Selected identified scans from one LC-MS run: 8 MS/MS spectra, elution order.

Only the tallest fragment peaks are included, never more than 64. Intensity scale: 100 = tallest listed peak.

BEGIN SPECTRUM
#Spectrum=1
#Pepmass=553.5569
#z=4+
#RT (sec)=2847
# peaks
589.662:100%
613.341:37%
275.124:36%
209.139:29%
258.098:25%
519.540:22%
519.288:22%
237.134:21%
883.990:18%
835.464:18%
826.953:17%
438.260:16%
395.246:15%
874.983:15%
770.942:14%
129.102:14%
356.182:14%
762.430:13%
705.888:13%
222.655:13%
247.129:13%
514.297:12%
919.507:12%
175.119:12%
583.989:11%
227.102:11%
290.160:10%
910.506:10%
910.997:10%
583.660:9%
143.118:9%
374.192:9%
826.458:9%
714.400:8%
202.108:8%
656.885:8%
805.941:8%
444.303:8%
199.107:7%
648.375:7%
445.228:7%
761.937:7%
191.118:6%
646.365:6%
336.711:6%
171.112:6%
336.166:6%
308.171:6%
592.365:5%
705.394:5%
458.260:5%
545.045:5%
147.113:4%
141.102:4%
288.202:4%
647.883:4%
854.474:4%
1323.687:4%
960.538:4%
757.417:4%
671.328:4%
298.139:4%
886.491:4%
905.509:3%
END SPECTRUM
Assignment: HHVAPELDELRLELDRLR
Confidence in the match: 99%
Could also be: none close
Modified residues: none
Chemical formula: C96H159N31O29
Calculated monoisotopic mass: 2210.1920 Da
Cleavages seen: 13 of 17
Source protein: RILP-like protein 1 (RILPL1, Q5EBL4)
Residues: 71-88
Stretches of unproven order: L10-E13, L14-D15
Fragment ions: {"143.118": "internal-VA-CO", "171.112": "internal-VA", "175.119": "y1", "199.107": "internal-PE-CO", "209.139": "internal-HV-CO", "222.655": "y3++", "227.102": "internal-PE", "237.134": "internal-HV", "247.129": "a2", "275.124": "b2", "288.202": "y2", "298.139": "internal-APE", "308.171": "internal-HVA", "336.166": "b6++", "336.711": "y5++", "356.182": "b3-H2O", "374.192": "b3", "395.246": "y9+++", "438.260": "y10+++", "444.303": "y3", "445.228": "b4", "514.297": "y12+++", "519.288": "y17++++", "519.540": "y17++++ 13C", "589.662": "y14+++", "592.365": "y9++", "613.341": "y15+++", "646.365": "y16+++", "647.883": "y10-H2O++", "648.375": "y10-NH3++", "656.885": "y10++", "671.328": "b6", "705.394": "y11-H2O++", "714.400": "y11++", "761.937": "y12-H2O++", "762.430": "y12-NH3++", "770.942": "y12++", "826.458": "y13-H2O++", "826.953": "y13-H2O++ 13C", "835.464": "y13++", "874.983": "y14-H2O++", "883.990": "y14++", "910.506": "y15-H2O++", "910.997": "y15-NH3++", "919.507": "y15++"}

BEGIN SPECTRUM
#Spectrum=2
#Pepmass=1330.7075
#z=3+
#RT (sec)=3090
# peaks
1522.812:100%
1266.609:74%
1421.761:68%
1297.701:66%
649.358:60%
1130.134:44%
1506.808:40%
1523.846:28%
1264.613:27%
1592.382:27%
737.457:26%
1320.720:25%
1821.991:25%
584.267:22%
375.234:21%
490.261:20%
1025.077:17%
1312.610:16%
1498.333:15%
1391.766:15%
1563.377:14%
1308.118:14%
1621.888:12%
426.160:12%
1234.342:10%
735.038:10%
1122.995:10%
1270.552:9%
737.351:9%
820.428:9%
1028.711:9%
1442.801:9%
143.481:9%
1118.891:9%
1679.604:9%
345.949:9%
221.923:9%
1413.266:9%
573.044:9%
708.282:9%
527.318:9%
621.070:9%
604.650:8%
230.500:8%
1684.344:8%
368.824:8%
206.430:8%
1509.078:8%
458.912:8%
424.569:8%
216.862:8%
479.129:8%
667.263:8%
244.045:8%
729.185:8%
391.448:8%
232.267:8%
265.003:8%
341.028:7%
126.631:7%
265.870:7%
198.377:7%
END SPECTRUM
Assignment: VTAENEYGIGLPAQTADPIKVAEVPQPPGKITVDDVTR picked at isotope +1
Confidence in the match: 85%
Could also be: none of these, probability 15%
Modified residues: none
Chemical formula: C176H286N46O59
Calculated monoisotopic mass: 3988.0793 Da
Cleavages seen: 11 of 37
Source protein: Titin (TTN, Q8WZ42)
Residues: 24034-24071
Stretches of unproven order: V1-G8, G10-L11, P12-D17, P18-I19, K20-V21, A22-E23, P25-Q26, P27-D34, V36-R38
Fragment ions: {"375.234": "y3", "490.261": "y4", "584.267": "internal-PAQTAD", "649.358": "y12++", "1025.077": "y19++", "1130.134": "y21++", "1297.701": "y12", "1413.266": "y27-NH3++", "1421.761": "y27++", "1498.333": "y29-NH3++", "1506.808": "y29++", "1522.812": "y14", "1563.377": "y30++", "1621.888": "y15", "1821.991": "y17"}

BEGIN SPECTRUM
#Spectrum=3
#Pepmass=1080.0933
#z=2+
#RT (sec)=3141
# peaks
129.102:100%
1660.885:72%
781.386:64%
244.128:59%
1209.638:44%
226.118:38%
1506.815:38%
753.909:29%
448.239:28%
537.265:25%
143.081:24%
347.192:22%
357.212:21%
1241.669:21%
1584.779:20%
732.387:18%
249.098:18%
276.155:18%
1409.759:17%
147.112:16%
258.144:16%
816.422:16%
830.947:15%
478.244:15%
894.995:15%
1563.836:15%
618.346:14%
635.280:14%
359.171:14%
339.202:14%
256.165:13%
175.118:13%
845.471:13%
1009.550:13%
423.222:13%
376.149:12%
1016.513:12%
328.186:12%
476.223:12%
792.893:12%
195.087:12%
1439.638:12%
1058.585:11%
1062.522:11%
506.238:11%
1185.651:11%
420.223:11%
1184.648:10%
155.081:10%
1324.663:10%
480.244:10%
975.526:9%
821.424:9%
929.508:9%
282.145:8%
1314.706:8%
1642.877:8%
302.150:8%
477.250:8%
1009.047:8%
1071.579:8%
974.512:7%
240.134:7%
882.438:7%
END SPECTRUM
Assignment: (carb)-VLDKPGPPAGPLEINGLTAEK
Confidence in the match: 99%
Could also be: none close
Modified residues: carbamylation on the N-terminus
Chemical formula: C96H159N25O31
Calculated monoisotopic mass: 2158.1634 Da
Cleavages seen: 17 of 20
Source protein: Titin (TTN, Q8WZ42)
Residues: 26806-26826
Stretches of unproven order: P8-A9, P11-L12, G16-L17
Fragment ions: {"129.102": "y1-H2O", "143.081": "b1", "147.112": "y1", "226.118": "internal-PAG", "256.165": "b2", "258.144": "y2-H2O", "276.155": "y2", "339.202": "internal-AGPL", "347.192": "y3", "357.212": "internal-LDK", "420.223": "internal-PGPPA", "448.239": "y4", "618.346": "y6", "732.387": "y7", "753.909": "y15++", "830.947": "y17++", "845.471": "y8", "894.995": "y18++", "974.512": "y9", "975.526": "b10", "1009.047": "y20++", "1009.550": "y20++ 13C", "1071.579": "p-NH3++", "1184.648": "y11", "1185.651": "b12", "1241.669": "y12", "1314.706": "b13", "1409.759": "y14", "1506.815": "y15", "1563.836": "y16", "1642.877": "y17-H2O", "1660.885": "y17"}

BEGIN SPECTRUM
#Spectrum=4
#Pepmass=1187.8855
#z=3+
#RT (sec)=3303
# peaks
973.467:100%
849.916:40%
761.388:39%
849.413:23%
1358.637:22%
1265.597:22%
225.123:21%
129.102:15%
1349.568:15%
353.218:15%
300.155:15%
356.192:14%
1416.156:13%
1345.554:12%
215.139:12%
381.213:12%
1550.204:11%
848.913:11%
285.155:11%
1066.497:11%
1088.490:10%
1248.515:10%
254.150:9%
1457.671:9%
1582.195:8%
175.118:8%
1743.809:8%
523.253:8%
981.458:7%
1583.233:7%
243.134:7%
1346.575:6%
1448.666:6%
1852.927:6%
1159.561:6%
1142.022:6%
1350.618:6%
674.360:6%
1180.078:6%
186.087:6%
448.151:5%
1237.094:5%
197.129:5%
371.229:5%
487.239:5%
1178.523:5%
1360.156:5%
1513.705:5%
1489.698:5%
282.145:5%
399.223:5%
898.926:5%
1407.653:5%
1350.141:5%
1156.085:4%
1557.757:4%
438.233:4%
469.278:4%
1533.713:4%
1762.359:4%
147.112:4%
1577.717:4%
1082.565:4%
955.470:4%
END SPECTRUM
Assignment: ELGVGQM(ox)DWGNNLGLRDLEVTC(cam)DPDSGGSQGLR
Confidence in the match: 99%
Could also be: none close
Modified residues: oxidation on M7 and carbamidomethylation on C22
Chemical formula: C146H233N45O55S2
Calculated monoisotopic mass: 3560.6260 Da
Cleavages seen: 20 of 32
Source protein: 182 kDa tankyrase-1-binding protein (TNKS1BP1, Q9C0C2)
Residues: 1303-1335
Stretches of unproven order: E1-L2, G5-Q6, N12-L13, G14-L15, R16-L18, P24-D25, G27-L32
Fragment ions: {"175.118": "y1", "186.087": "internal-GQ", "215.139": "a2", "225.123": "b2-H2O", "243.134": "b2", "282.145": "b3-H2O", "285.155": "internal-VGQ", "300.155": "b3", "371.229": "a4", "381.213": "b4-H2O", "399.223": "b4", "438.233": "b5-H2O", "448.151": "internal-GQM(ox)D", "487.239": "y10++", "674.360": "y7", "761.388": "y8", "955.470": "y10-H2O", "973.467": "y10", "981.458": "y18++", "1066.497": "y20++", "1088.490": "y11", "1180.078": "y22++", "1237.094": "y23++", "1248.515": "y12", "1265.597": "y24++", "1349.568": "y13", "1350.141": "y25-NH3++", "1358.637": "y25++", "1407.653": "y26-NH3++", "1416.156": "y26++", "1448.666": "y14", "1457.671": "y27-CH4SO++", "1489.698": "y27++", "1550.204": "y29-CH4SO++", "1577.717": "y15", "1582.195": "y29++"}

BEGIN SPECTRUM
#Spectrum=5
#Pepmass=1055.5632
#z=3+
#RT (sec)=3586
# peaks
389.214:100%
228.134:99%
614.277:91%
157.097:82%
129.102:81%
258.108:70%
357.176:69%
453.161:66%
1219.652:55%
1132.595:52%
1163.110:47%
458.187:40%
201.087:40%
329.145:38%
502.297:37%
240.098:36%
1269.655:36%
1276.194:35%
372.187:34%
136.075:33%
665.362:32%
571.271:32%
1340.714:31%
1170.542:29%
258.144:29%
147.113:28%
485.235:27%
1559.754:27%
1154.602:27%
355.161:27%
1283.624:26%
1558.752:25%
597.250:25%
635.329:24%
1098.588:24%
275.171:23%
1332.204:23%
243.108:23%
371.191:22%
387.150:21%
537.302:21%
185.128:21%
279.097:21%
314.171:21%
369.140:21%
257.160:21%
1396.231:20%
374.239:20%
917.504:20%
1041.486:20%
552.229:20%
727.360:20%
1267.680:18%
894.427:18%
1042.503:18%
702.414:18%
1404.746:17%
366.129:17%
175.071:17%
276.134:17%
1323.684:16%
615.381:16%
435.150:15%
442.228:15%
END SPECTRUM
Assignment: (carb)-LAEQELIETSERVQLLHSQNTSLINQK
Confidence in the match: 90%
Could also be: none close
Modified residues: carbamylation on the N-terminus
Chemical formula: C134H226N40O48
Calculated monoisotopic mass: 3163.6473 Da
Cleavages seen: 17 of 26
Stretches of unproven order: T9-L16, S18-Q19, N20-T21
Fragment ions: {"129.102": "a1", "147.113": "y1", "157.097": "b1", "201.087": "internal-AE", "228.134": "b2", "240.098": "internal-EQ-H2O", "243.108": "internal-QN", "257.160": "y2-H2O", "258.108": "internal-EQ", "258.144": "y2-NH3", "275.171": "y2", "329.145": "internal-AEQ", "357.176": "b3", "369.140": "internal-EQE-H2O", "371.191": "internal-QEL", "372.187": "y3-NH3", "387.150": "internal-EQE", "389.214": "y3", "458.187": "internal-AEQE", "485.235": "b4", "502.297": "y4", "597.250": "b5-NH3", "614.277": "b5", "615.381": "y5", "635.329": "y11++", "702.414": "y6", "727.360": "b6", "917.504": "y8", "1098.588": "y19++", "1132.595": "y10", "1154.602": "y20-NH3++", "1163.110": "y20++", "1219.652": "y21++", "1267.680": "y22-NH3++", "1269.655": "y11", "1276.194": "y22++", "1340.714": "y23++", "1396.231": "y24-NH3++", "1404.746": "y24++"}
Another precursor seems to contribute: SSYDVFQLEFNDGAYNIK [z=2] - b2 175.071, y3 374.239, b4 453.161, y4 537.302, b5 552.229, y6 665.362, y8 894.427, y10 1170.542, y11 1283.624, y13 1558.752

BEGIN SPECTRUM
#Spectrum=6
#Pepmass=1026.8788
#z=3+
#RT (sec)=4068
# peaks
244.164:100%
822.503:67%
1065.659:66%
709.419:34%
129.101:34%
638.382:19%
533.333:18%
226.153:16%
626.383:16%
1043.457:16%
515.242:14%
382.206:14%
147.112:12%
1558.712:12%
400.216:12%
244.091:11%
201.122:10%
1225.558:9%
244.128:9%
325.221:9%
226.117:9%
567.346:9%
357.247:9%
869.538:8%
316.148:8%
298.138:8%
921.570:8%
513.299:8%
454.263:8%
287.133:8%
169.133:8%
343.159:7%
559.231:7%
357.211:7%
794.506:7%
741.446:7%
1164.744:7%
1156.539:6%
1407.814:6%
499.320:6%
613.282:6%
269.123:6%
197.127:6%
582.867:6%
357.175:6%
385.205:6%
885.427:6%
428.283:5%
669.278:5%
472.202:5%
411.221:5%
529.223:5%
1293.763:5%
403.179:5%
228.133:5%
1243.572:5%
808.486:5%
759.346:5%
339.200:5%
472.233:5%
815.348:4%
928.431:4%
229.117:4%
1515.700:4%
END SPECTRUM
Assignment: (carb)-DKLDGNELDLSLSDLNEVPVKELAALPK
Confidence in the match: 99%
Could also be: none close
Modified residues: carbamylation on the N-terminus
Chemical formula: C134H224N34O48
Calculated monoisotopic mass: 3077.6132 Da
Cleavages seen: 20 of 27
Source protein: Leucine-rich repeat-containing protein 59 (LRRC59, Q96AG4)
Residues: 13-40
Stretches of unproven order: D1-K2, G5-E7, L12-D14, P19-V20, E22-L23
Fragment ions: {"129.101": "y1-H2O", "147.112": "y1", "169.133": "internal-VP-CO", "197.127": "internal-VP", "201.122": "internal-LS", "226.153": "y2-H2O", "228.133": "internal-LN", "229.117": "internal-LD", "244.091": "internal-NE", "244.164": "y2", "269.123": "b2-H2O", "287.133": "b2", "298.138": "internal-DLS-H2O", "316.148": "internal-DLS", "325.221": "internal-PVK", "343.159": "internal-DLN", "357.175": "internal-NEL", "357.211": "internal-KLD", "357.247": "y3", "382.206": "b3-H2O", "385.205": "internal-ELAA", "400.216": "b3", "403.179": "internal-SLSD", "428.283": "y4", "454.263": "internal-PVKE", "472.202": "internal-NELD", "499.320": "y5", "515.242": "b4", "533.333": "y10++", "567.346": "internal-PVKEL", "582.867": "y11++", "613.282": "b11-H2O++", "638.382": "y12-H2O++", "669.278": "b6-NH3", "741.446": "y7", "815.348": "b7", "869.538": "y8", "928.431": "b8", "1043.457": "b9", "1065.659": "y10", "1156.539": "b10", "1225.558": "b11-H2O", "1243.572": "b11", "1293.763": "y12", "1407.814": "y13", "1558.712": "b14"}

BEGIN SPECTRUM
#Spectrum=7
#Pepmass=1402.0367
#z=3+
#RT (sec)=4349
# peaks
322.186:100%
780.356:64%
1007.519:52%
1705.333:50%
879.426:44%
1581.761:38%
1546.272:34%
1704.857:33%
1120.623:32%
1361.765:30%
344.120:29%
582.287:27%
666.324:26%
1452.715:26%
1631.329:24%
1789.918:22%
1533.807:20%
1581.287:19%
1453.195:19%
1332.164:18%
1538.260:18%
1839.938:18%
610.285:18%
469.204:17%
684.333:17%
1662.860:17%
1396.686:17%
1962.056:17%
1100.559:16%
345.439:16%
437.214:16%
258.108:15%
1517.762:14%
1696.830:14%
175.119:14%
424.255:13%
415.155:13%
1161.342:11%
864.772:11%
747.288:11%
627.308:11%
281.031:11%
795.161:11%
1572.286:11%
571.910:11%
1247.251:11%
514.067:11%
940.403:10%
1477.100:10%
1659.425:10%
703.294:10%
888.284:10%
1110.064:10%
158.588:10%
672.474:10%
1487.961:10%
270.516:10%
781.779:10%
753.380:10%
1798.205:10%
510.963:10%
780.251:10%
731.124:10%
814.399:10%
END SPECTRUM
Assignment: LAGGNDVGIFVAGIQEGTSAEQEGLQEGDQILKVNTQDFR
Confidence in the match: 90%
Could also be: none close
Modified residues: none
Chemical formula: C180H287N51O65
Calculated monoisotopic mass: 4203.0720 Da
Cleavages seen: 16 of 39
Source protein: Tight junction protein 2 (TJP2, Q9UDY2)
Residues: 525-564
Stretches of unproven order: L1-V7, I9-V11, A12-Q15, G17-Q26, G28-D29, Q30-I31, T36-Q37
Fragment ions: {"175.119": "y1", "258.108": "internal-QE", "322.186": "y2", "344.120": "internal-GGND", "437.214": "y3", "610.285": "b7-NH3", "627.308": "b7", "666.324": "y5", "684.333": "b8", "780.356": "y6", "879.426": "y7", "1007.519": "y8", "1100.559": "y19-H2O++", "1120.623": "y9", "1332.164": "y24++", "1361.765": "y11", "1396.686": "y25++", "1533.807": "y13", "1572.286": "y29-H2O++", "1581.287": "y29++", "1581.761": "b17-NH3", "1662.860": "y14", "1839.938": "b20-H2O"}

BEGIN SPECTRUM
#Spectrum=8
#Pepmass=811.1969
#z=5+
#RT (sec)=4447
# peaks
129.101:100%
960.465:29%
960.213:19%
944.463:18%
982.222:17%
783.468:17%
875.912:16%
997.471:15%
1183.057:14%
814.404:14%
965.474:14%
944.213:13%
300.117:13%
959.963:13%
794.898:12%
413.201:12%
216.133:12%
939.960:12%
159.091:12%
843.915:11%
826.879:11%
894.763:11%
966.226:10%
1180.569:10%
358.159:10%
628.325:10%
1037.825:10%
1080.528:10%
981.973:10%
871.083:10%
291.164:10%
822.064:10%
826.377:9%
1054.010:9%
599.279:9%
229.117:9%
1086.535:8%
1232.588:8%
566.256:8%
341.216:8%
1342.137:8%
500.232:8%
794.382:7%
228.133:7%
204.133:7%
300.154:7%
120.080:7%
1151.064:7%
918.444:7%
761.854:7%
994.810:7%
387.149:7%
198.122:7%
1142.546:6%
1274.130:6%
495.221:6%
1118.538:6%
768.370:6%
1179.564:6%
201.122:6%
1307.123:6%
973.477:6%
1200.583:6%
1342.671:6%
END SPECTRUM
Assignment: KSPSDLWKEDLAAFVEELDKVESQEREDVLAGM(ox)SGK
Confidence in the match: 90%
Could also be: none close
Modified residues: oxidation on M33
Chemical formula: C175H279N45O63S
Calculated monoisotopic mass: 4050.9732 Da
Cleavages seen: 19 of 35
Source protein: DNA topoisomerase 2-beta (TOP2B, Q02880)
Residues: 1179-1214
Stretches of unproven order: K1-S2, P3-L6, K8-L11, S23-L30, G32-M33, G35-K36
Fragment ions: {"120.080": "Imm-F", "129.101": "y1-H2O", "159.091": "Imm-W", "198.122": "b2-H2O", "204.133": "y2", "216.133": "b2", "291.164": "y3", "300.117": "internal-PSD", "300.154": "internal-DLA", "341.216": "internal-VLAG", "358.159": "internal-EDL", "387.149": "internal-SPSD", "413.201": "internal-PSDL", "495.221": "y5", "566.256": "y6", "599.279": "internal-PSDLW", "628.325": "b6", "761.854": "y14++", "794.382": "y15-CH4SO++", "794.898": "b14++", "814.404": "b7", "822.064": "y22+++", "826.377": "y15++", "826.879": "y15++ 13C", "843.915": "y16-CH4SO++", "871.083": "y23+++", "875.912": "y16++", "894.763": "y24+++", "918.444": "y25+++", "939.960": "y17++", "965.474": "y18-CH4SO++", "973.477": "b17++", "997.471": "y18++", "1054.010": "y19++", "1086.535": "y20-CH4SO++", "1118.538": "y20++", "1183.057": "y21++", "1200.583": "y22-CH4SO++", "1232.588": "y22++"}

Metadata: Sample: Homo sapiens. Sample details: clinical group: histologically normal; time: fetal; material: heart; extract: basic reversed-phase peptide fractionation; method: basic reversed-phase fractionation, LTQ Orbitrap Elite; fraction: 07. Peptides were generated by digestion with trypsin. Ions fragmented via HCD.